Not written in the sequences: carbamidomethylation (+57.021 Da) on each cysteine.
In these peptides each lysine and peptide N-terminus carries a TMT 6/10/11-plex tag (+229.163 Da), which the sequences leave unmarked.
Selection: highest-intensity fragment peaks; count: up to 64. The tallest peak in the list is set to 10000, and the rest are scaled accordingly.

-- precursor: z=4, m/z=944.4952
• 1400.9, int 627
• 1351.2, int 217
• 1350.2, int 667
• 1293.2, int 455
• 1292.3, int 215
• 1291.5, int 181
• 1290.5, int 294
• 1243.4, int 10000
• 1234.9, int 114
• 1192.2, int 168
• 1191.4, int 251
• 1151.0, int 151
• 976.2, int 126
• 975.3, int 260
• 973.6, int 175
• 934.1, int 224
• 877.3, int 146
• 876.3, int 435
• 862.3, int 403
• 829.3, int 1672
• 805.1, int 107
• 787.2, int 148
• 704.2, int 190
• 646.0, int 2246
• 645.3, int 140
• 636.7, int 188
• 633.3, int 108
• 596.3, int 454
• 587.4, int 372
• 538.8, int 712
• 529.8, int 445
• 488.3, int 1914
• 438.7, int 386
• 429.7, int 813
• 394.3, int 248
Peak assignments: 1243.4 is y22^2+, 829.3 is y22^3+, 1350.2 is y24^2+ +DV, 934.1 is y25^3+ +T, 704.2 is b6, 876.3 is b8 +TA, 438.7 is b8^2+, 975.3 is b9 +V, 488.3 is b9^2+, 538.8 is b10^2+ +T, 1191.4 is b11 +D, 1290.5 is b12 +V, 646.0 is b12^2+, 429.7 is b8-H2O^2+, 877.3 is b8 M+1, 976.2 is b9 M+1, 1192.2 is b11 M+1, 1291.5 is b12 M+1
Top candidate: SGASTATAVTDVPSGNLAGAGEAGKLEEVMQELR (confidence 0.90)
Explained intensity: 82%
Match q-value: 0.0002
Source protein: Coronin-1B (Coro1b, Q9WUM3)
Residues whose order the peaks leave open: S1-A6, T7-A8, P13-R34

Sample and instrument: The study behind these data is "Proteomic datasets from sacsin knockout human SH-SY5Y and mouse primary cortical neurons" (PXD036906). The sample originates from Mus musculus. Protease for the digest: trypsin. Fragmentation used: CID. Expect fragment mass errors of up to 0.5 m/z.